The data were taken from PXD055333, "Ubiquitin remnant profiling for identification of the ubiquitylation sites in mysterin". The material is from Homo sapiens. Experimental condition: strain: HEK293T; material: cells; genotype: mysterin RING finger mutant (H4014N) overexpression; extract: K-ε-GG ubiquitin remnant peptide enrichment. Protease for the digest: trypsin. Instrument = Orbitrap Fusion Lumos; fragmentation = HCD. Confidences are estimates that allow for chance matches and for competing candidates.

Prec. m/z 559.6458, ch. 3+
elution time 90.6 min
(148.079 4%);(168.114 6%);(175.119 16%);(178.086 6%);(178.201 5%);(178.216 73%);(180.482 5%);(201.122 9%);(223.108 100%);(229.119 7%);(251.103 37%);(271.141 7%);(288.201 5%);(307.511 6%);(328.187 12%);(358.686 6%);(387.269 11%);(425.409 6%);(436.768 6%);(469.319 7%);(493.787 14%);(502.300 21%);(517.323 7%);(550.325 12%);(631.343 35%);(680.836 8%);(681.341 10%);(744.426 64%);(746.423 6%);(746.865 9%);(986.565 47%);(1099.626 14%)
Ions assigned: 175.119 (y1); 288.201 (y2); 387.269 (y3); 502.300 (y4); 631.343 (y5); 744.426 (y6); 986.565 (y7); 493.787 (y7 2+); 1099.626 (y8); 550.325 (y8 2+); 251.103 (b2); 223.108 (a2); 201.122 (internal DL-CO); 229.119 (internal DL); 328.187 (internal VDL)
Suggested sequence: SYVDLLK[GG]LEDVLR (near certain)
Molecular formula: C75H125N19O24 | Precursor mass error: +0.6 ppm | Intensity explained: 69% | Source protein: N-alpha-acetyltransferase 15, NatA auxiliary subunit (NAA15, Q9BXJ9) | Location: 537-549 | Species: Homo sapiens | Order taken from the database: S1-Y2, V3-L5